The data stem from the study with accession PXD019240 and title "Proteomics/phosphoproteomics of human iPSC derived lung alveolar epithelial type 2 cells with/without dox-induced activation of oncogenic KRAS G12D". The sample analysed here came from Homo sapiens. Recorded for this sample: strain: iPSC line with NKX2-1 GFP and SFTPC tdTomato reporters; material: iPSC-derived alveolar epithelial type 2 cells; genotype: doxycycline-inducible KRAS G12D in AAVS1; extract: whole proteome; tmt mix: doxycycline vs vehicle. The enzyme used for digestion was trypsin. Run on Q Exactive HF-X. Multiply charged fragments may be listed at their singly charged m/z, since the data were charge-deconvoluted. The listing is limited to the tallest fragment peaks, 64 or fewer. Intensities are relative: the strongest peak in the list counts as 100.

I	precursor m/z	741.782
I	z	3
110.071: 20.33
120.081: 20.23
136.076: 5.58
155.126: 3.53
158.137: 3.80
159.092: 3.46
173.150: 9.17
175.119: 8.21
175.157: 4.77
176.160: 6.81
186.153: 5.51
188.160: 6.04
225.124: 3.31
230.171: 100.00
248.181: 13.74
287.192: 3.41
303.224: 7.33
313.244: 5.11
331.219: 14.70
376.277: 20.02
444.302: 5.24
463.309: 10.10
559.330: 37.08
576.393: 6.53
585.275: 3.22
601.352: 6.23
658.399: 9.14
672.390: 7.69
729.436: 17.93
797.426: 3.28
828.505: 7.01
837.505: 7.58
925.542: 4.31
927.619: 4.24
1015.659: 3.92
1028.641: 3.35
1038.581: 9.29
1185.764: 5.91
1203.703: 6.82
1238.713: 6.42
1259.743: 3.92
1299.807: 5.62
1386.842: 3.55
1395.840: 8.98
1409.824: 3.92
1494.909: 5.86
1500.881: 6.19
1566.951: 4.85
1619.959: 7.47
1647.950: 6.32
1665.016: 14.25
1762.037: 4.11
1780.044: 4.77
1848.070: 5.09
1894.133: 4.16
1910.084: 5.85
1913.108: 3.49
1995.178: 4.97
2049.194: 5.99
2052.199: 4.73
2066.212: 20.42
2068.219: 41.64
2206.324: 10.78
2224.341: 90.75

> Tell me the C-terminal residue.
Residue: lysine (K).

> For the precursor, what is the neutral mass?
The calculation (m/z − 1.00728) × 3 returns 2222.324 Da.

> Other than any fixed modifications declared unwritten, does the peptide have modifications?
Modified: yes (a TMT 6/10/11-plex tag on the N-terminus, a TMT 6/10/11-plex tag on K7 and a TMT 6/10/11-plex tag on K15).

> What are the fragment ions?
whole tag 230.171; b3 559.330; imm(F) 120.081; y1 376.277; b5 729.436; b1 331.219; y12 1665.016; y2 463.309; y8 1038.581; b4 658.399; y9 1395.840; y6 837.505; a12 1619.959; a1 303.224; b6 828.505; y3 576.393; b12 1647.950; b11 1500.881; b7 1185.764; y10 1494.909; b8 1299.807; b2 444.302; b14 1848.070; y13 1780.044; y13-18 1762.037; b9 1386.842

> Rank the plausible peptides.
* (tmt)-TLDVAVK(tmt)NSGGFLSK(tmt): 99%

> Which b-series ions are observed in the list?
b1, b2, b3, b4, b5, b6, b7, b8, b9, b11, b12 and b14.

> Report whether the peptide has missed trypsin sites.
No cut occurred after K7, so the count is 1.

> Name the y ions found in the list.
y1, y2, y3, y6, y8, y9, y10, y12 and y13.

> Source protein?
Extended synaptotagmin-2 (ESYT2, A0FGR8), residues 869 to 883.